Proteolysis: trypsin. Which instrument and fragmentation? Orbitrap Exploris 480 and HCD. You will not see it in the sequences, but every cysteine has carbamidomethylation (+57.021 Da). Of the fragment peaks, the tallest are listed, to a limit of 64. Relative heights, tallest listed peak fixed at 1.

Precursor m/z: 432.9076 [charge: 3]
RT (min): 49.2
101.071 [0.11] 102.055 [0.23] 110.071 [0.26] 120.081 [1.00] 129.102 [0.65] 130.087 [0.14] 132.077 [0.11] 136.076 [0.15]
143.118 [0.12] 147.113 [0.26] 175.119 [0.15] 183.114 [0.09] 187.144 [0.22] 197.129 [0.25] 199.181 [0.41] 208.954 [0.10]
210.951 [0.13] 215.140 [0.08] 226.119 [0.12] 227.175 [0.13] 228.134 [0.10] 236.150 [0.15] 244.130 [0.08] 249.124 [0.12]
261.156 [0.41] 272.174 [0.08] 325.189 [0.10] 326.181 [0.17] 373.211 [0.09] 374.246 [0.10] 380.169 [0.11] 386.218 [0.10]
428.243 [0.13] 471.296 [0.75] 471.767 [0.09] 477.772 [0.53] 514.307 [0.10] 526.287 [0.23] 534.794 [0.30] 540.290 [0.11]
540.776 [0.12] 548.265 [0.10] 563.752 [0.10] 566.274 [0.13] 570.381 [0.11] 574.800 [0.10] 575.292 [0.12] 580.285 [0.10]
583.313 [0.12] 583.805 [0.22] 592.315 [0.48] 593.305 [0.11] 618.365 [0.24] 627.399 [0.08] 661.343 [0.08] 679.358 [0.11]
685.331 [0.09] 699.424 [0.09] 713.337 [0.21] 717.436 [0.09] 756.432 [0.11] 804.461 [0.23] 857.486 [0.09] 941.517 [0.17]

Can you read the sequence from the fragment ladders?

With m/z 432.9076 and charge 3+, the precursor has a neutral mass of 1295.701 Da.

y series read C-terminus first; origin at water plus a proton (19.018):
y1 147.113: +128.095 = K
y2 261.156: +114.043 = N
y3 374.246: +113.090 = L/I
y4 471.296: +97.050 = P
y5 618.365: +147.069 = F
y6 717.436: +99.071 = V
y7 804.461: +87.025 = S
y8 941.517: +137.056 = H
What is left from the last y ion to MH+: 355.19 = a gap (residues unknown)

The b series is read from the N-terminus and starts from a proton (1.007):
b2 228.134: +227.127 = maybe A + R, or L/I + N, or Q + V; order not shown
b? 580.285: +352.151 = a gap (residues unknown)
b? 679.358: +99.073 = V

Given the precursor mass, the b ion at 228.134 and the y ion at 941.517 break bonds that are 128.06 apart: Q

Combined: [227.127 Da]QHSVFPLNK. These steps give only the mass of each gap. L is written for L/I.

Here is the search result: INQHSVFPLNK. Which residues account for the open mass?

- IN: calculated 227.127, observed 227.127
Whole peptide: calculated 1295.699 Da, measured 1295.701.

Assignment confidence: 99%
Peak labels: 101.071 is imm Q, 110.071 is imm H, 120.081 is imm F, 129.102 is y1-H2O, 130.087 is y1-NH3, 147.113 is y1, 228.134 is b2, 236.150 is y4++, 244.130 is y2-NH3, 261.156 is y2, 325.189 is int PLN, 374.246 is y3, 380.169 is int NQH, 471.296 is y4, 526.287 is y9-H2O++, 580.285 is b5, 583.313 is y10-H2O++, 583.805 is y10-NH3++, 592.315 is y10++, 618.365 is y5, 661.343 is b6-H2O, 679.358 is b6, 717.436 is y6, 804.461 is y7, 941.517 is y8
Further peaks fit a co-eluting peptide: LLNPTELKNPR, 3+, precursor 432.26. Ions: 175.119 is y1, 227.175 is b2, 272.174 is y2, 386.218 is y3, 514.307 is y4, 756.432 is y6, 857.486 is y7